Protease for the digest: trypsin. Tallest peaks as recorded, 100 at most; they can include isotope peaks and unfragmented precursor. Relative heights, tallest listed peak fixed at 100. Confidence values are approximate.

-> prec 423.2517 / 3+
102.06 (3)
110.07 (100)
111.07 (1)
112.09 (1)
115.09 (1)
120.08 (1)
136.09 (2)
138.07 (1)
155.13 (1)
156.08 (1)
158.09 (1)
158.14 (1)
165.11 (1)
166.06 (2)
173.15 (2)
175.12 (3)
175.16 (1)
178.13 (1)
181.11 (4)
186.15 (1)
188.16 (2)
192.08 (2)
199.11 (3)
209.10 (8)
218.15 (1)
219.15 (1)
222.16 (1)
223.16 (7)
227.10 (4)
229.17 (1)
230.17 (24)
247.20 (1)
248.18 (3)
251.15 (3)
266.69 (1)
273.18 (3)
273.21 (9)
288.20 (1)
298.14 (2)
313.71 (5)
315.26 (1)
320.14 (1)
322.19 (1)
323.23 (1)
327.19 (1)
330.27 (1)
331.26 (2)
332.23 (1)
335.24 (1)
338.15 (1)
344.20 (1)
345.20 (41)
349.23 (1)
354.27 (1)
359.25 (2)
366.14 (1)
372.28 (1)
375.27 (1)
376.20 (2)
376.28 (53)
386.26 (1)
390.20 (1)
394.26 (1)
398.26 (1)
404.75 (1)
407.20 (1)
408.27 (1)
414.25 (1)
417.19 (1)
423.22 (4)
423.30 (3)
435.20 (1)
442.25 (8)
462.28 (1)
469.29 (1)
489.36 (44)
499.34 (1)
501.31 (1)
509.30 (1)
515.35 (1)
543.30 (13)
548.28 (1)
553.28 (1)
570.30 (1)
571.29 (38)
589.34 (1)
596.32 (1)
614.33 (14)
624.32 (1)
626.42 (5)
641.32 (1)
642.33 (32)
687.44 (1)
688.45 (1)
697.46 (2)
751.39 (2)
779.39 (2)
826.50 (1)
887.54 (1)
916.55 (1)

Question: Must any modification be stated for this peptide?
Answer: Yes, it carries a TMT 6/10/11-plex tag on the N-terminus and a TMT 6/10/11-plex tag on K7.

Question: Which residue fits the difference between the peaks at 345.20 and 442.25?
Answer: The two peaks differ by 97.05; this matches proline (P), residue mass 97.05.

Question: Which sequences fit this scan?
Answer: (tmt)-DPEAHIK(tmt) - 0.99

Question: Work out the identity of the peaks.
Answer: y(1)+ +K(tmt) at 376.28, y(2)+ +I at 489.36, y(3)+ +H at 626.42, y(3)++ at 313.71, y(4)+ +A at 697.46, y(4)++ at 349.23, y(5)+ +E at 826.50, y(6)++ +P at 462.28, b(1)+ +(tmt)-D at 345.20, b(2)+ +P at 442.25, b(3)+ +E at 571.29, b(4)+ +A at 642.33, b(5)+ +H at 779.39, b(5)++ at 390.20, y(1)-NH3+ at 359.25, y(5)-H2O++ at 404.75, b(3)-H2O+ at 553.28, b(4)-H2O+ at 624.32, a(2)+ at 414.25, a(3)+ at 543.30, a(4)+ at 614.33, a(5)+ at 751.39, AH-CO internal at 181.11, PE-CO internal at 199.11, AH internal at 209.10, HI-CO internal at 223.16, PE internal at 227.10, HI internal at 251.15, PEA internal at 298.14, EAH-H2O internal at 320.14, AHI internal at 322.19, EAH internal at 338.15, PEAH internal at 435.20, PEAHI internal at 548.28, immonium E at 102.06, immonium H at 110.07, intact tag at 230.17, immonium H iso1 at 111.07

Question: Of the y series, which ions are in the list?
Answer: y1, y2, y3, y4, y5 and y6.

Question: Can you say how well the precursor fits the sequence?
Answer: The computed m/z is 423.2519; the error is therefore -0.4 ppm.